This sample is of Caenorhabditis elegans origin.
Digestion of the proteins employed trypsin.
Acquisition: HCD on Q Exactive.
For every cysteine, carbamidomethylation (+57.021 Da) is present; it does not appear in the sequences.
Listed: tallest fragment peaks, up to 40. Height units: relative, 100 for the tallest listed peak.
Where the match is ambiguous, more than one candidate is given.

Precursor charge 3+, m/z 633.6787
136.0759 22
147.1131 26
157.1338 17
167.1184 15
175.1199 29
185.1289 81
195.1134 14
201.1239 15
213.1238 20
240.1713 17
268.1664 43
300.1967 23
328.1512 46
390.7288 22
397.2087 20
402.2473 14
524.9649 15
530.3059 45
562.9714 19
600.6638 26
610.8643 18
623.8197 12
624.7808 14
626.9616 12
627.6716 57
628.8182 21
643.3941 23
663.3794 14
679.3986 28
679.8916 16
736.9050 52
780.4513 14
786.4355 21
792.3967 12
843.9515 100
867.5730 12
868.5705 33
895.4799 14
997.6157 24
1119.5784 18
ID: [Acetyl]-GLDVDHLVIEHINVQR (80%); something unlisted (20%)
Peaks accounted for:
y14++	843.95
a2	185.13
parent-H2O+++	627.67
y12++	736.91
b3	328.15
y1	175.12
y11++	679.40
y15+++	600.66
y13++	786.44
b2	213.12
y14+++	562.97
y10++	610.86
b2-H2O	195.11
y3	402.25
y7	895.48
b7	792.40